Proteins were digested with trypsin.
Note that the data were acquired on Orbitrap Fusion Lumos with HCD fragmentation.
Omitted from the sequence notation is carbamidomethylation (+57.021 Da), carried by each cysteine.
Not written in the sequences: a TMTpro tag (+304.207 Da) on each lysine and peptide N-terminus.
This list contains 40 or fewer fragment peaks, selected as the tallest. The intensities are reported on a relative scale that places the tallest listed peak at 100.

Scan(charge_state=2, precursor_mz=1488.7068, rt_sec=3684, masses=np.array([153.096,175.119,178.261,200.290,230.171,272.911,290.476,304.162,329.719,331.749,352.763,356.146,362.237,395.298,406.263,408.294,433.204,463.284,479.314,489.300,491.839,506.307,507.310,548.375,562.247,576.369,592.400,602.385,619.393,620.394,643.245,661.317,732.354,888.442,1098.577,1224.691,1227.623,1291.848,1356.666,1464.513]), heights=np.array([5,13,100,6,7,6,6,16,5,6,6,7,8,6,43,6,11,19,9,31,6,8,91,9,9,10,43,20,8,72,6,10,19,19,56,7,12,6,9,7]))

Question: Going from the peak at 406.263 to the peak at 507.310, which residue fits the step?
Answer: A gap of 101.047 fits threonine (T), residue mass 101.048.

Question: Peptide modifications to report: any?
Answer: Modifications to report: none.

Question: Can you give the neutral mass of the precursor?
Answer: Evaluating 2 × (m/z − 1.00728) gives 2975.399 Da.

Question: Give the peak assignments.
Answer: 175.119 y1 | 304.162 y2 | 356.146 int. PEE | 406.263 b1 | 433.204 y3 | 479.314 a2 | 489.300 b2-H2O | 507.310 b2 | 562.247 y4 | 592.400 a3 | 602.385 b3-H2O | 620.394 b3 | 661.317 y5 | 732.354 y6 | 888.442 y8 | 1098.577 y10 | 1227.623 y11 | 1356.666 y12

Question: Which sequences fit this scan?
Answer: TTIPEEEEEEEEEPIGVAVEEER
Confidence: 0.99